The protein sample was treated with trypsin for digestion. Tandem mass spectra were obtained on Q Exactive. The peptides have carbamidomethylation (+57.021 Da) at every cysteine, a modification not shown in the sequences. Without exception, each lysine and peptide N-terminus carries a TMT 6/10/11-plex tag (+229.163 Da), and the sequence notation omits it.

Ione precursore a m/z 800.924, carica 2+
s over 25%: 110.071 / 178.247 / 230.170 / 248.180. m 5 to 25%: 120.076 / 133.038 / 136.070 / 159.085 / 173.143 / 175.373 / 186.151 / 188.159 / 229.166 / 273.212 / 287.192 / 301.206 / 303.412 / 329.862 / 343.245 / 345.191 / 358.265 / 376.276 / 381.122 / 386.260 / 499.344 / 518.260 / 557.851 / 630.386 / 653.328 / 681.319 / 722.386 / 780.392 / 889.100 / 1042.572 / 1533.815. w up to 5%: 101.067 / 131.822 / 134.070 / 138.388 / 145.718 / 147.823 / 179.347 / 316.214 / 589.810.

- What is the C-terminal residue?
  Lysine, K.

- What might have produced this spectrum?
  {"ACGYVVCWK": 0.99}

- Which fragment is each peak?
  230.170,tag ion
273.212,a1+
301.206,b1+
358.265,y1-H2O+
376.276,y1+
518.260,b3+
653.328,a4+
681.319,b4+
722.386,y3+
780.392,b5+

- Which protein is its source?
  FYVE, RhoGEF and PH domain-containing protein 4 (FGD4, Q96M96), residues 584 to 592.

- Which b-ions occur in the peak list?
  b1, b3, b4 and b5.

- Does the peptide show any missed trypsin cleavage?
  No site was missed.

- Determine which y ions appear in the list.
  y1 and y3.